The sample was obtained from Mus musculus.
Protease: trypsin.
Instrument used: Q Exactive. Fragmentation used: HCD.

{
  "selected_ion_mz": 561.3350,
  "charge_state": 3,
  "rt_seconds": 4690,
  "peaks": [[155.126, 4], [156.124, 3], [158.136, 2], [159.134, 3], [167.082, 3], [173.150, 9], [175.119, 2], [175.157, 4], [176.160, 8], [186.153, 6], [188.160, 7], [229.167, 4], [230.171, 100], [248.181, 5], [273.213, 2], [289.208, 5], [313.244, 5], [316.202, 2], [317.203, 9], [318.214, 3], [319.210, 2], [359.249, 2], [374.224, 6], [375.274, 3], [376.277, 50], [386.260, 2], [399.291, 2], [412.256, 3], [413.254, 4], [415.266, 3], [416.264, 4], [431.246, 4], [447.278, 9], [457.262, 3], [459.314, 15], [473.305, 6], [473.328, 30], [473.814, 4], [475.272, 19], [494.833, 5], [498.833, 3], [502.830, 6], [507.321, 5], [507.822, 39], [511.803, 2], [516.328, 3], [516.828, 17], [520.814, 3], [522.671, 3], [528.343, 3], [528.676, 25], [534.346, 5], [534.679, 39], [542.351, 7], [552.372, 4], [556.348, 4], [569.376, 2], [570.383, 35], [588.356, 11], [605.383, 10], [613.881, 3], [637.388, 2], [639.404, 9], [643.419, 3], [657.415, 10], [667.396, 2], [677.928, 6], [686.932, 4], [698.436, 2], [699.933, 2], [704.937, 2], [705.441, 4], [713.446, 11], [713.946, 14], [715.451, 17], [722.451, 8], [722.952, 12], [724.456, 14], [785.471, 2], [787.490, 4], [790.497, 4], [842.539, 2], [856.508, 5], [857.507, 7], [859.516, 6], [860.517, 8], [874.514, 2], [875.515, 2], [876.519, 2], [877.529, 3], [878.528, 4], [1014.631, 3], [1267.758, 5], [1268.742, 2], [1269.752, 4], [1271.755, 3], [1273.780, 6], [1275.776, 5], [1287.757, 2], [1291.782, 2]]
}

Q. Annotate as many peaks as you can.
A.
376.277  y1 +K[+229.1629]
473.328  y2 +P
570.383  y3 +P
317.203  b1 +[+229.1629]-S
374.224  b2 +G
475.272  b3 +T
588.356  b4 +L
359.249  y1-17
552.372  y3-18
639.404  y4-98
498.833  y5-98^2+
457.262  b3-18
1014.631  b6-98
507.822  b6-98^2+
556.348  b7-98^2+
289.208  a1
447.278  a3
528.676  prec-98^3+
230.171  tag ion

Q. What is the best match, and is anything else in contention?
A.
#1 [+229.1629]-SGTLK[+229.1629]S[+79.9663]PPK[+229.1629] | 0.99

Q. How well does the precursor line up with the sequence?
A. The calculated m/z equals 561.3334; accordingly, the error equals +2.8 ppm.